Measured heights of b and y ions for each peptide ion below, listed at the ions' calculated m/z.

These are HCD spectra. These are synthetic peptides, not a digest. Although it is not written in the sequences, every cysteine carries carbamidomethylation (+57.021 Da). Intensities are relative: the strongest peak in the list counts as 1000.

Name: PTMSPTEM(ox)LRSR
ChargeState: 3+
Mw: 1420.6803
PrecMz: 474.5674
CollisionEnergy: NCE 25
peak_list:
  175.119: 46  # y1
  199.108: 217  # b2
  262.151: 10  # y2
  330.148: 17  # b3
  339.689: 17  # y5^2
  417.180: 36  # b4
  454.735: 10  # y7^2
  503.261: 330  # y8^2
  546.777: 361  # y9^2
  612.297: 1000  # y10^2
  662.821: 840  # y11^2
  678.372: 16  # y5

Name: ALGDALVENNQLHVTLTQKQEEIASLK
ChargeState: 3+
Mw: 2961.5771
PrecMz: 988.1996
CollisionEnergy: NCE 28
peak_list:
  147.113: 76  # y1
  185.128: 247  # b2
  242.150: 82  # b3
  260.197: 44  # y2
  347.229: 117  # y3
  357.177: 373  # b4
  418.266: 164  # y4
  428.214: 465  # b5
  523.298: 97  # y9^2
  531.350: 85  # y5
  541.298: 312  # b6
  637.851: 52  # y11^2
  640.366: 102  # b7
  660.393: 53  # y6
  694.393: 47  # y12^2
  744.917: 50  # y13^2
  769.409: 65  # b8
  862.981: 151  # y15^2
  895.476: 48  # b17^2
  917.494: 118  # y8
  919.523: 50  # y16^2
  1040.573: 126  # y18^2
  1045.589: 86  # y9
  1097.595: 360  # y19^2
  1162.116: 906  # y20^2
  1211.651: 1000  # y21^2
  1268.193: 367  # y22^2
  1274.695: 120  # y11
  1303.711: 164  # y23^2
  1361.224: 81  # y24^2
  1387.779: 59  # y12
  1389.735: 242  # y25^2
  1488.827: 164  # y13
  1724.954: 78  # y15

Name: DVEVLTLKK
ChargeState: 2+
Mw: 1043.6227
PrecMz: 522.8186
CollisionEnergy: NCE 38
peak_list:
  147.113: 1000  # y1
  215.103: 976  # b2
  275.208: 677  # y2
  344.145: 622  # b3
  388.292: 243  # y3
  443.214: 83  # b4
  489.340: 526  # y4
  602.424: 645  # y5
  701.492: 608  # y6
  830.535: 865  # y7

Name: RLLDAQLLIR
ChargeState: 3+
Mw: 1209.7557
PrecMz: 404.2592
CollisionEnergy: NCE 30
peak_list:
  175.119: 333  # y1
  201.147: 14  # y3^2
  257.689: 9  # y4^2
  270.192: 113  # b2
  285.174: 13  # b5^2
  288.203: 331  # y2
  383.277: 184  # b3
  401.287: 755  # y3
  498.303: 1000  # b4
  514.371: 674  # y4
  569.341: 379  # b5
  642.430: 68  # y5
  697.399: 394  # b6
  810.483: 46  # b7

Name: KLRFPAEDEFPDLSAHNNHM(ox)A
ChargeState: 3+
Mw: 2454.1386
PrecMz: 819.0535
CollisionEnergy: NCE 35
peak_list:
  237.090: 621  # y2
  242.186: 67  # b2
  357.227: 86  # b6^2
  370.151: 88  # y6^2
  374.149: 230  # y3
  398.287: 272  # b3
  421.748: 278  # b7^2
  449.185: 536  # y8^2
  479.261: 1000  # b8^2
  488.192: 82  # y4
  505.727: 88  # y9^2
  543.783: 932  # b9^2
  545.356: 176  # b4
  602.235: 214  # y5
  611.767: 366  # y11^2
  617.317: 387  # b10^2
  713.446: 176  # b6
  739.294: 306  # y6
  842.488: 343  # b7
  897.363: 232  # y8
  957.515: 844  # b8
  1010.447: 90  # y9
  1041.506: 83  # b18^2
  1086.558: 726  # b9
  1125.474: 88  # y10
  1222.527: 173  # y11
  1233.626: 412  # b10

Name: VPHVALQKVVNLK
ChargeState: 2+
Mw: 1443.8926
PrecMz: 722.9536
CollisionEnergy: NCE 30
peak_list:
  147.113: 95  # y1
  197.128: 71  # b2
  260.197: 49  # y2
  334.187: 242  # b3
  374.240: 110  # y3
  433.256: 107  # b4
  473.308: 79  # y4
  486.803: 18  # b9^2
  504.293: 60  # b5
  536.337: 19  # b10^2
  556.364: 33  # y10^2
  572.377: 52  # y5
  593.359: 24  # b11^2
  617.377: 50  # b6
  624.893: 1000  # y11^2
  649.901: 49  # b12^2
  673.419: 413  # y12^2
  700.472: 57  # y6
  745.436: 47  # b7
  828.530: 62  # y7
  873.531: 20  # b8
  941.614: 100  # y8
  972.599: 32  # b9
  1012.651: 406  # y9
  1071.667: 45  # b10
  1111.720: 188  # y10
  1248.779: 109  # y11

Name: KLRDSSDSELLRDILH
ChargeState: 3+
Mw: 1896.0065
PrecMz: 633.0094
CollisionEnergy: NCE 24
peak_list:
  156.077: 651  # y1
  269.161: 61  # y2
  382.245: 35  # y3
  398.287: 12  # b3
  440.274: 34  # y7^2
  509.744: 37  # b9^2
  513.314: 8  # b4
  548.311: 172  # y9^2
  566.286: 29  # b10^2
  622.828: 14  # b11^2
  653.373: 14  # y5
  692.857: 20  # y12^2
  700.878: 19  # b12^2
  750.370: 24  # y13^2
  758.392: 161  # b13^2
  766.457: 18  # y6
  802.405: 82  # b7
  814.934: 169  # b14^2
  871.476: 1000  # b15^2

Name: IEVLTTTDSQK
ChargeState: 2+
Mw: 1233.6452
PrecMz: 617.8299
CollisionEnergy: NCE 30
peak_list:
  147.113: 29  # y1
  243.134: 1000  # b2
  275.171: 31  # y2
  342.202: 340  # b3
  362.203: 109  # y3
  455.286: 26  # b4
  477.230: 60  # y4
  556.334: 11  # b5
  578.278: 95  # y5
  679.326: 248  # y6
  780.373: 686  # y7
  893.457: 561  # y8
  992.526: 618  # y9
  1121.568: 127  # y10

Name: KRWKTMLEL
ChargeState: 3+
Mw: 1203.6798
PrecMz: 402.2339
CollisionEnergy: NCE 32
peak_list:
  132.102: 1000  # y1
  261.145: 25  # y2
  285.203: 117  # b2
  300.192: 26  # b4^2
  350.716: 62  # b5^2
  416.237: 291  # b6^2
  471.283: 78  # b3
  472.779: 338  # b7^2
  537.300: 115  # b8^2
  599.378: 240  # b4
  700.425: 130  # b5
  831.466: 138  # b6
  944.550: 19  # b7

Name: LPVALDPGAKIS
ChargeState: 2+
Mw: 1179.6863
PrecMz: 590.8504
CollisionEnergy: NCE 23
peak_list:
  106.050: 12  # y1
  211.144: 191  # b2
  219.134: 123  # y2
  310.213: 150  # b3
  347.229: 62  # y3
  381.250: 180  # b4
  418.266: 11  # y4
  475.287: 9  # y5
  481.787: 177  # b10^2
  485.782: 64  # y10^2
  494.334: 156  # b5
  534.308: 720  # y11^2
  538.329: 1000  # b11^2
  572.340: 916  # y6
  609.361: 807  # b6
  687.367: 189  # y7
  763.435: 17  # b8
  800.451: 127  # y8
  834.472: 199  # b9
  871.488: 236  # y9
  962.567: 173  # b10
  970.557: 172  # y10
  1067.609: 35  # y11
  1075.651: 18  # b11

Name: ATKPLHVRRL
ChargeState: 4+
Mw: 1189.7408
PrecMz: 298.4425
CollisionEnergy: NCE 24
peak_list:
  227.482: 6  # y5^3
  272.190: 11  # y4^2
  297.528: 30  # y7^3
  340.226: 19  # y8^3
  340.719: 59  # y5^2
  373.908: 43  # y9^3
  397.261: 35  # y6^2
  445.788: 1000  # y7^2
  509.835: 21  # y8^2

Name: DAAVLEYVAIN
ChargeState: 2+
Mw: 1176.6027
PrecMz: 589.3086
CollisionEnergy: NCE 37
peak_list:
  133.061: 1000  # y1
  187.071: 372  # b2
  246.145: 164  # y2
  258.108: 430  # b3
  357.177: 200  # b4
  470.261: 102  # b5
  599.304: 167  # b6
  762.367: 154  # b7